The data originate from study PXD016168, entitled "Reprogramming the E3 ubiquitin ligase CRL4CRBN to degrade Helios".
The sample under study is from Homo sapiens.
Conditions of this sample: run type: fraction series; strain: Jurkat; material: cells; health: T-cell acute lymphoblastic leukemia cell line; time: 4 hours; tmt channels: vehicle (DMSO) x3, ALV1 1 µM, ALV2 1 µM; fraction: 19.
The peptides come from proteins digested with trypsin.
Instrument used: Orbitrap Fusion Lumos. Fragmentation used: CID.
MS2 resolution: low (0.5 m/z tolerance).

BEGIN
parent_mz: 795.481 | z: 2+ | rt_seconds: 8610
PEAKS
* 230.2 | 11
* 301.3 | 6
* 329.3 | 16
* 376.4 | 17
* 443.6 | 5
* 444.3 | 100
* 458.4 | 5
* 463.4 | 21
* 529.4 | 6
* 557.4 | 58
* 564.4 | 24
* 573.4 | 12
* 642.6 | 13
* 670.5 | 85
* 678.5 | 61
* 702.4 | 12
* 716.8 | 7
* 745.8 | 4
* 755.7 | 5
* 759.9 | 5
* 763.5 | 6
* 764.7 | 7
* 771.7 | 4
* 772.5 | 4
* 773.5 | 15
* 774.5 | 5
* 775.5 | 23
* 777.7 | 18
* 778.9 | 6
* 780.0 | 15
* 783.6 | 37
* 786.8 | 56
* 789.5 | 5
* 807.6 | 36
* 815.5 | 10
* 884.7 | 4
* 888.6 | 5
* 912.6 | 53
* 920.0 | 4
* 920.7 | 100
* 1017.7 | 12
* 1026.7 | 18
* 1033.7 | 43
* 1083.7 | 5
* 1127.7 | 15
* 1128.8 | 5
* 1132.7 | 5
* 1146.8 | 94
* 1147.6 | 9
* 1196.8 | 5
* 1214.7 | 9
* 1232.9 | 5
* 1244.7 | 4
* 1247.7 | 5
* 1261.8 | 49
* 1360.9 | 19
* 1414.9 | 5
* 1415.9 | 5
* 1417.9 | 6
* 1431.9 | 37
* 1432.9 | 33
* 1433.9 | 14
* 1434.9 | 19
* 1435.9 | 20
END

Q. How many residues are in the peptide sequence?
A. The peptide is 10 residues long.

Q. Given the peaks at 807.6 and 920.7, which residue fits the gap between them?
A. The spacing comes out at 113.1. That corresponds to leucine or isoleucine (L/I), residue mass 113.1.

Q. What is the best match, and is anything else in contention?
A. [TMT6plex]-VDLILENTSK[TMT6plex] (very strong, 99%)

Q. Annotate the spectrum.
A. 301.3 a1 | 329.3 b1 | 376.4 y1 | 444.3 b2 | 463.4 y2 | 529.4 a3 | 557.4 b3 | 564.4 y3 | 642.6 a4 | 670.5 b4 | 678.5 y4 | 783.6 b5 | 786.8 parent-H2O++ | 789.5 y5-H2O | 807.6 y5 | 884.7 a6 | 912.6 b6 | 920.7 y6 | 1026.7 b7 | 1033.7 y7 | 1127.7 b8 | 1146.8 y8 | 1147.6 y8 isotope | 1196.8 b9-H2O | 1214.7 b9 | 1244.7 y9-NH3 | 1261.8 y9